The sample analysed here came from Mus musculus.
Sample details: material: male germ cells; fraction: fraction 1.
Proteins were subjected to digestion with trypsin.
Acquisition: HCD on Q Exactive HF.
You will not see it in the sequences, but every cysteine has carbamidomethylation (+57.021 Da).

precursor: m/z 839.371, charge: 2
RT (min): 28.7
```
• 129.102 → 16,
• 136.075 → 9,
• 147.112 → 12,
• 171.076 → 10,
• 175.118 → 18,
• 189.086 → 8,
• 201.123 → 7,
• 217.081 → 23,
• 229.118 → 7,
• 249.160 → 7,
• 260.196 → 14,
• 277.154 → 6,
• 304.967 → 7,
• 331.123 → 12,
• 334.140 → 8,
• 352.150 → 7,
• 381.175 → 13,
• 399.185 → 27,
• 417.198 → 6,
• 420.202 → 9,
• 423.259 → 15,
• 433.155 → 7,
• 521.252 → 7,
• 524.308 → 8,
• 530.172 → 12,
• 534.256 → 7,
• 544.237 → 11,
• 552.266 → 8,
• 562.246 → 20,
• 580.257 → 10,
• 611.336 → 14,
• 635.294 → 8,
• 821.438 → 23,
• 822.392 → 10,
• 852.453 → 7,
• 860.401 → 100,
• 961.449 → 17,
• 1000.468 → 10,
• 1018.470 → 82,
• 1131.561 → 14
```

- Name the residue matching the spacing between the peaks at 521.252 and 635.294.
  Gap: 114.042 | Match: asparagine (N) | Residue mass: 114.043

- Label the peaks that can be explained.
  y1 175.118; a2 189.086; b2 217.081; int. TDN 331.123; y4 420.202; b4 433.155; y5 521.252; b5-NH3 530.172; y6 635.294; y8 860.401; y9 961.449; y10-H2O 1000.468; y10 1018.470; y11 1131.561

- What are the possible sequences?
  TDTDNLGTPQNTGGMR - very high, 99%

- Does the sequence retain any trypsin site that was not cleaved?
  No, none.